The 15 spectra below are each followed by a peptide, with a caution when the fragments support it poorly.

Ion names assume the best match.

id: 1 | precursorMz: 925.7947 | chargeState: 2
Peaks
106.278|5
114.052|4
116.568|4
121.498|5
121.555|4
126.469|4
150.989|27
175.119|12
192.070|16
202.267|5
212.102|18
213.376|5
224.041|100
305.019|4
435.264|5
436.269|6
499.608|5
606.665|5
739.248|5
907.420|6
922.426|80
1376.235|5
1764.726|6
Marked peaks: none made
Suggested sequence: not identified

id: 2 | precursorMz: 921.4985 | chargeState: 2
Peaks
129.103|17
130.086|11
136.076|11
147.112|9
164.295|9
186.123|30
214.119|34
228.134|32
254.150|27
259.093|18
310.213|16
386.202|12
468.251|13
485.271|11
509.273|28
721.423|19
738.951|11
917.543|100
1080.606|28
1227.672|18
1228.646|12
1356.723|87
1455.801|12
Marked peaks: none made
Suggested sequence: no reliable match

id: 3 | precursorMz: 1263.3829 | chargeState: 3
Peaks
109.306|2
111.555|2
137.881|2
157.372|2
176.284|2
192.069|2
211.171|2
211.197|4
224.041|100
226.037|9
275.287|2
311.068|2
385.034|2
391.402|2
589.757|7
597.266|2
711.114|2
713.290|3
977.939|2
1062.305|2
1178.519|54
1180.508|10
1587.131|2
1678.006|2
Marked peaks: none made
Suggested sequence: no peptide assigned

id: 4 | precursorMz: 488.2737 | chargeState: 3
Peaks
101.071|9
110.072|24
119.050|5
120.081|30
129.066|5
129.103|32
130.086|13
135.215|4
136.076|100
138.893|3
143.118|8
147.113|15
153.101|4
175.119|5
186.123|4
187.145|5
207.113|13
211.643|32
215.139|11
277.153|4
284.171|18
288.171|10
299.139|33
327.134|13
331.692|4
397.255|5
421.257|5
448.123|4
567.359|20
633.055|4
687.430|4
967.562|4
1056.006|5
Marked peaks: 101.071 (immonium Q), 110.072 (immonium H), 129.103 (y1-H2O+), 130.086 (y1-NH3+), 136.076 (immonium Y), 147.113 (y1+), 187.145 (internal LT-CO), 215.139 (internal LT), 277.153 (internal YL), 284.171 (y2+), 299.139 (a2+), 327.134 (b2+), 397.255 (y3+), 421.257 (internal AVIH), 567.359 (y5+)
Suggested sequence: YYLTNQIAVIHK
ID confidence: 0.90
Competing matches: nothing close
Molecular formula: C69H107N17O18
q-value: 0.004
Taxon: Bacillus subtilis

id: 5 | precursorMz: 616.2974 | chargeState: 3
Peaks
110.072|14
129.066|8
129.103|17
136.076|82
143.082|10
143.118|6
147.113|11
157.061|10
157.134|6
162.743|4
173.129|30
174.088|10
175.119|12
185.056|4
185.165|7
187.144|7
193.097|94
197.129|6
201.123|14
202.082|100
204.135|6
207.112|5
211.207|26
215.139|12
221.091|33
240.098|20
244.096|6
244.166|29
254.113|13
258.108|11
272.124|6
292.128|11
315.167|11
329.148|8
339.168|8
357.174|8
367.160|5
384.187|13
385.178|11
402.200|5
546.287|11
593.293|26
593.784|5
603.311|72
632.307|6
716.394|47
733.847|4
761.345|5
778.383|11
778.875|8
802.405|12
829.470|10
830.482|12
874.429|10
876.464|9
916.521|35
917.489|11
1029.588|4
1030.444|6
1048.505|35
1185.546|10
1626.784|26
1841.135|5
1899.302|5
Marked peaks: none made
Suggested sequence: unidentified

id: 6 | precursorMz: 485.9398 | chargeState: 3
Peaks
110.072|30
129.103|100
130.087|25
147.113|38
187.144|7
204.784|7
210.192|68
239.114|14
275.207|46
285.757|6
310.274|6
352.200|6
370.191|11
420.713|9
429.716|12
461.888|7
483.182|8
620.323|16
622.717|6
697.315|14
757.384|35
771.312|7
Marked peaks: none made
Suggested sequence: no peptide assigned

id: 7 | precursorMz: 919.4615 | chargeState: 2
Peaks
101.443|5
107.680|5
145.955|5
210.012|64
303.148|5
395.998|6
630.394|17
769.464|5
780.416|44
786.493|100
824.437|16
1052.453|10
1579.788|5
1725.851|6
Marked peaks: none made
Suggested sequence: unknown

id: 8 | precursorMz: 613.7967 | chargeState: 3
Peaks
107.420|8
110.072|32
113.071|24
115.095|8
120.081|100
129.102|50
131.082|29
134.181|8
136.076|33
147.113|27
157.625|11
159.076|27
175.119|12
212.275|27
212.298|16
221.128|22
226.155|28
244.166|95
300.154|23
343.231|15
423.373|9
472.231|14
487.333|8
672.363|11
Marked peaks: none made
Suggested sequence: not identified

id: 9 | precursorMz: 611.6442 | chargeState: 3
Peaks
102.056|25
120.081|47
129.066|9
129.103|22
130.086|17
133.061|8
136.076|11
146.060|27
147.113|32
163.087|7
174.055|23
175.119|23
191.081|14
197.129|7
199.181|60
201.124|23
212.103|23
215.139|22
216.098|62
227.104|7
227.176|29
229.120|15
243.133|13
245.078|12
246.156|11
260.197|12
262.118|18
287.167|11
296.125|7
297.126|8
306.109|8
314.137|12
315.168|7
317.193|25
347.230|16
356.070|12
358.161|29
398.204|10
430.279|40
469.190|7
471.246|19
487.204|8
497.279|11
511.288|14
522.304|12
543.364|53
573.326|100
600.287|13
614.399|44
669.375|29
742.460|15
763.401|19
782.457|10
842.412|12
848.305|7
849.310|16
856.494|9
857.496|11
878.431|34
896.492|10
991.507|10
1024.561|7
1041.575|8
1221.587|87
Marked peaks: 102.056 (immonium E), 129.103 (y1-H2O+), 130.086 (y1-NH3+), 147.113 (y1+), 201.124 (b2+), 600.287 (b6+), 842.412 (b8+), 991.507 (y9+)
Suggested sequence: LSDGNIELAGRMDSQVK
ID confidence: 0.40
Competing matches: nothing close

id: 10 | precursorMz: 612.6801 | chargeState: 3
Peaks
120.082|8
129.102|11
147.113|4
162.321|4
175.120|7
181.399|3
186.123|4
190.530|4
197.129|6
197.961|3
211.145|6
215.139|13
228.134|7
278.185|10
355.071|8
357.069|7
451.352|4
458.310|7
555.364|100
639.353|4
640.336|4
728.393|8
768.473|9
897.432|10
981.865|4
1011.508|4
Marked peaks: none made
Suggested sequence: none found

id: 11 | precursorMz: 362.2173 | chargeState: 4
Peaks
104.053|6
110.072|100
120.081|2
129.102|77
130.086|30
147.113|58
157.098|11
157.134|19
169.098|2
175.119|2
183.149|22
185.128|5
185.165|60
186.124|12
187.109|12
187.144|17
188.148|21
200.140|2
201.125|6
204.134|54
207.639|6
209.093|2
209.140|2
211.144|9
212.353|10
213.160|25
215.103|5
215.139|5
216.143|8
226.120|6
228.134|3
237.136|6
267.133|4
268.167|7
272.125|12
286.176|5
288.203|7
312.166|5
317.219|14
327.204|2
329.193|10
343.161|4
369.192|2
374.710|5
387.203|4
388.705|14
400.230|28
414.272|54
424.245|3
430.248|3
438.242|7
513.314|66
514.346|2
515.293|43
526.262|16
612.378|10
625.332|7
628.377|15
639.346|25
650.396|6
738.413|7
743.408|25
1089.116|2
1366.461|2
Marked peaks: none made
Suggested sequence: unassigned

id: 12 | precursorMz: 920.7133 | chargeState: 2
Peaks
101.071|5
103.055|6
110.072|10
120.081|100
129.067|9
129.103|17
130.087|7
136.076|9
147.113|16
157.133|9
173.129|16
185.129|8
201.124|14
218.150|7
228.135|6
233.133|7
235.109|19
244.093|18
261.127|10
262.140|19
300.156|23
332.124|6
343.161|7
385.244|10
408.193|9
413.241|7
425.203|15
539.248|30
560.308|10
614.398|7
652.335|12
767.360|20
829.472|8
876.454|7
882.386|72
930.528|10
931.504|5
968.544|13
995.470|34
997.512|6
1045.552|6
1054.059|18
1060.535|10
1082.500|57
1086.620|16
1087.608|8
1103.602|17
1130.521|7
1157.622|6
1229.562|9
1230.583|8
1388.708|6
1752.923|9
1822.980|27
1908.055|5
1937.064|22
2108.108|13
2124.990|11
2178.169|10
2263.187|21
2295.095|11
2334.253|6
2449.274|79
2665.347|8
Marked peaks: none made
Suggested sequence: unidentified

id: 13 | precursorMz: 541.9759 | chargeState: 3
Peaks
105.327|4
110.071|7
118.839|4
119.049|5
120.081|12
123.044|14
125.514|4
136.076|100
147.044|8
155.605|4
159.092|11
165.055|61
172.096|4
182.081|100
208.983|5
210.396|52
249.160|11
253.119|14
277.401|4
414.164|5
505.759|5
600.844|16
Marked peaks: 120.081 (immonium F), 136.076 (immonium Y), 600.844 (y10++)
Suggested sequence: FLYELKNTQLNLK
ID confidence: 0.55
Competing matches: nothing close

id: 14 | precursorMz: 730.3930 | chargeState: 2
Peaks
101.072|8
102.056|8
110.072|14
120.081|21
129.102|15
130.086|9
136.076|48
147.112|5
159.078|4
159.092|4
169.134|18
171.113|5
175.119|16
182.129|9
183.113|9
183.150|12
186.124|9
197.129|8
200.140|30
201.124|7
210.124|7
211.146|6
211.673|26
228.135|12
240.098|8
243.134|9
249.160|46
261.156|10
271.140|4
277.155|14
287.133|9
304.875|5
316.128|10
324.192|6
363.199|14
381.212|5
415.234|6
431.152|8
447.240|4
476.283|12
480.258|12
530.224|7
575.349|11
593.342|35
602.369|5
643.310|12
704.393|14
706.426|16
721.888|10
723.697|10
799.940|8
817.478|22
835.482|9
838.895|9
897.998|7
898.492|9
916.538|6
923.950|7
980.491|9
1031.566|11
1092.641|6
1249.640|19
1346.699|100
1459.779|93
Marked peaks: none made
Suggested sequence: no reliable match

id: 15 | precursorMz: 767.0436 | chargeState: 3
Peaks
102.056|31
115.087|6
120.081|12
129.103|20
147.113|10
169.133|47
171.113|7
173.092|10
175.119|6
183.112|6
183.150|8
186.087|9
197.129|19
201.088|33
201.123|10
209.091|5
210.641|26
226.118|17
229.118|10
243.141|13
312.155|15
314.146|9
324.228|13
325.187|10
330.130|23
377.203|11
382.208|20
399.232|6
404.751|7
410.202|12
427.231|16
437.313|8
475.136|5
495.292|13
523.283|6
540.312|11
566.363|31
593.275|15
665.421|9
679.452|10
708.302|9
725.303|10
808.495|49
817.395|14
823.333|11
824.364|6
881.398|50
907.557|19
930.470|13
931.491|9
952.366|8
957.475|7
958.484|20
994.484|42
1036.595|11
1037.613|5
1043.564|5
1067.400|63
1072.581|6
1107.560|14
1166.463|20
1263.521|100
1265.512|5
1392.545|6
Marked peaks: 102.056 (immonium E), 129.103 (y1-H2O+), 147.113 (y1+), 226.118 (b2-NH3+), 243.141 (b2+), 312.155 (internal PVD), 324.228 (internal PIL), 377.203 (y3+), 404.751 (b7++), 437.313 (internal PILL), 566.363 (b5+), 593.275 (y5+), 665.421 (internal PILLEV), 679.452 (b6+), 708.302 (y6+), 808.495 (b7+), 823.333 (y7+), 907.557 (b8+), 952.366 (y8+), 1036.595 (b9+), 1067.400 (y9+), 1166.463 (y10+), 1263.521 (y11+), 1392.545 (y12+)
Suggested sequence: NKPILLEVEPVDEDDTDTEK
ID confidence: 0.99
Competing matches: nothing close
Molecular formula: C98H159N23O40
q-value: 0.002
Taxon: Bacillus subtilis

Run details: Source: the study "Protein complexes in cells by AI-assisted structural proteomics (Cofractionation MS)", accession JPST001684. Derived from Bacillus subtilis subsp. subtilis str. 168. The digest was prepared with trypsin. Instrument: Q Exactive.